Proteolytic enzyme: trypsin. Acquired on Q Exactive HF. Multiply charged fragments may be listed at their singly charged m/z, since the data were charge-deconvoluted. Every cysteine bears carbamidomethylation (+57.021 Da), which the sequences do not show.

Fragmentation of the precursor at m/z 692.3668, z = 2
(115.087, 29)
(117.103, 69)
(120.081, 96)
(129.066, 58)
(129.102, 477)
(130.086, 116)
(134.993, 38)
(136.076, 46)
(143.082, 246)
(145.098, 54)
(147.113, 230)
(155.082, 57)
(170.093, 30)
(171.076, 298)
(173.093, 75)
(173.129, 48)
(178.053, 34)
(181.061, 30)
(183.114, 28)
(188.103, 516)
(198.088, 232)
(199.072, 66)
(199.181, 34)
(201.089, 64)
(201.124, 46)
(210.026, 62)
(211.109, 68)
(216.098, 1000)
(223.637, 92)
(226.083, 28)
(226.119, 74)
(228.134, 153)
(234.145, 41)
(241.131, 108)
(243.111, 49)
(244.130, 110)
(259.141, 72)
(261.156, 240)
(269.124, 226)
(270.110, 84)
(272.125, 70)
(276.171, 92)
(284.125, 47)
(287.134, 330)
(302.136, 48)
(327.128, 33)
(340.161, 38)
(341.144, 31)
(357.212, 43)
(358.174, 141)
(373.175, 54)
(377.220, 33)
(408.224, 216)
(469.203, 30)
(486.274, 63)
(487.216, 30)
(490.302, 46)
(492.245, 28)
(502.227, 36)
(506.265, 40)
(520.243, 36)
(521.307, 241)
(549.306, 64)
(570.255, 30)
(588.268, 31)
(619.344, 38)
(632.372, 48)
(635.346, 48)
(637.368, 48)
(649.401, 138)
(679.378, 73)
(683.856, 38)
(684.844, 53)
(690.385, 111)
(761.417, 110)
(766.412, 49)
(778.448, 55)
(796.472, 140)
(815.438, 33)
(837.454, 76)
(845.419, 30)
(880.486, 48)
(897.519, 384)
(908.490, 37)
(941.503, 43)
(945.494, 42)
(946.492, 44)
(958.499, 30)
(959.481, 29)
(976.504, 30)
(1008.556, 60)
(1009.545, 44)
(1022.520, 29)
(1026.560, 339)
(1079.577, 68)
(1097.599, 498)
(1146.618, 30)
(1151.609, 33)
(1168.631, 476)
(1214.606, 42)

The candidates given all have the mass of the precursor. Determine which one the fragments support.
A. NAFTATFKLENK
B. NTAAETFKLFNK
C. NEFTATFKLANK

B, peptide NTAAETFKLFNK. Matched b and y ions: 4 for A, 18 for B and 3 for C.

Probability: 99%
Peak labels: y1 +K at 147.113, y2 +N at 261.156, y3 +F at 408.224, y4 +L at 521.307, y5 +K at 649.401, y6 +F at 796.472, y7 +T at 897.519, y8 +E at 1026.560, y9 +A at 1097.599, y9^2 at 549.306, y10 +A at 1168.631, y11^2 +T at 635.346, b2 +NT at 216.098, b3 +A at 287.134, b4 +A at 358.174, b5 +E at 487.216, b6 +T at 588.268, b9 +FKL at 976.504, y1-H2O at 129.102, y1-NH3 at 130.086, y2-NH3 at 244.130, y5-NH3 at 632.372, y7-NH3 at 880.486, y8-H2O at 1008.556, y8-NH3 at 1009.545, y9-H2O at 1079.577, y10-NH3 at 1151.609, b2-H2O at 198.088, b2-NH3 at 199.072, b3-H2O at 269.124, b3-NH3 at 270.110, b4-H2O at 340.161, b4-NH3 at 341.144, b5-H2O at 469.203, b6-H2O at 570.255, b8-H2O at 845.419, b9-H2O at 958.499, b9-NH3 at 959.481, a2 at 188.103, a3 at 259.141, precursor-NH3^2 at 683.856, internal AA-CO at 115.087, internal AA at 143.082, internal TA-CO at 145.098, internal TA-H2O at 155.082, internal TA at 173.093, internal AE at 201.089, internal AAE at 272.125, internal FK at 276.171, internal AET-H2O at 284.125, internal AET at 302.136, internal TFK at 377.220, internal TFKL at 490.302, internal ETFK at 506.265, imm. F at 120.081